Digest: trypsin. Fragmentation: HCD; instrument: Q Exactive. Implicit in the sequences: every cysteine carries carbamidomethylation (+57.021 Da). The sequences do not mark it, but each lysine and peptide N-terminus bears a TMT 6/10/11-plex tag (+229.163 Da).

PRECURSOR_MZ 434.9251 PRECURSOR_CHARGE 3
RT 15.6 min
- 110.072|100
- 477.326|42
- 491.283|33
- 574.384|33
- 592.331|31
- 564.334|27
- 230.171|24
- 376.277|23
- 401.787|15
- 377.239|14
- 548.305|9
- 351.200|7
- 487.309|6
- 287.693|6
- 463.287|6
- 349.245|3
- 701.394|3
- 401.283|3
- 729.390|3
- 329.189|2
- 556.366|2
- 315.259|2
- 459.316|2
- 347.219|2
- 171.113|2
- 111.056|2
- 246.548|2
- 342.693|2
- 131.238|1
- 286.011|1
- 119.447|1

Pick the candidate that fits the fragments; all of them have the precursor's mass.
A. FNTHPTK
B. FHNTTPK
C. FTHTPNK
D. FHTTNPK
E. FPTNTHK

A fits best. b and y ions matched in the spectrum: 7 for A, 5 for B, 2 for C, 2 for D and 2 for E.

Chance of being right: 99%
Matched peaks: 110.072 is immonium H, 230.171 is cleaved tag, 287.693 is y3++, 347.219 is y4-H2O++, 349.245 is a1+, 376.277 is y1+, 377.239 is b1+, 459.316 is y2-H2O+, 463.287 is a2+, 477.326 is y2+, 491.283 is b2+, 556.366 is y3-H2O+, 564.334 is a3+, 592.331 is b3+, 701.394 is a4+, 729.390 is b4+